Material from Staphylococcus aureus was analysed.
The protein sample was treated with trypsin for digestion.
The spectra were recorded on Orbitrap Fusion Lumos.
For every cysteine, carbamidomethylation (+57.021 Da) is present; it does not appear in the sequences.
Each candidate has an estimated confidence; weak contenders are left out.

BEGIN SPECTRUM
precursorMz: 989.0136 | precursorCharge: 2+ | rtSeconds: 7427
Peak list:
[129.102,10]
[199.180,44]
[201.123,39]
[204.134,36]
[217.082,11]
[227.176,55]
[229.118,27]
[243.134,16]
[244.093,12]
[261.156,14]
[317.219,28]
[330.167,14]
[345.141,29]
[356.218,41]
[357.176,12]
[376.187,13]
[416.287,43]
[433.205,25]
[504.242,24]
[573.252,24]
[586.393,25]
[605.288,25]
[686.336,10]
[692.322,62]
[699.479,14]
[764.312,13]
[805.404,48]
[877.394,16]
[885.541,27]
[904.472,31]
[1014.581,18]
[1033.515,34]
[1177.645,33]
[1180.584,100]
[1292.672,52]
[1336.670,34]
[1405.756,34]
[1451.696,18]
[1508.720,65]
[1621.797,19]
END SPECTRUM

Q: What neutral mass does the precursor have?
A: 1976.013 Da, the result of (m/z minus 1.00728) times 2.

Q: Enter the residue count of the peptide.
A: Its length is 19 residues.

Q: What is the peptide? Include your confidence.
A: {"ILELGDGVFEVLSTAGDNK": 0.99}

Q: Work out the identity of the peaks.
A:
  129.102 y1-H2O
  199.180 a2
  201.123 internal LS
  227.176 b2
  229.118 internal EV
  243.134 internal LE
  244.093 internal AGD
  261.156 y2
  345.141 internal TAGD
  356.218 b3
  376.187 y3
  433.205 y4
  504.242 y5
  605.288 y6
  692.322 y7
  805.404 y8
  904.472 y9
  1033.515 y10
  1180.584 y11
  1336.670 y13
  1451.696 y14
  1508.720 y15
  1621.797 y16

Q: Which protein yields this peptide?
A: Chaperone protein DnaK (dnaK, P45554), residues 178 to 196.

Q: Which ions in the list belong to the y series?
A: y2, y3, y4, y5, y6, y7, y8, y9, y10, y11, y13, y14, y15 and y16.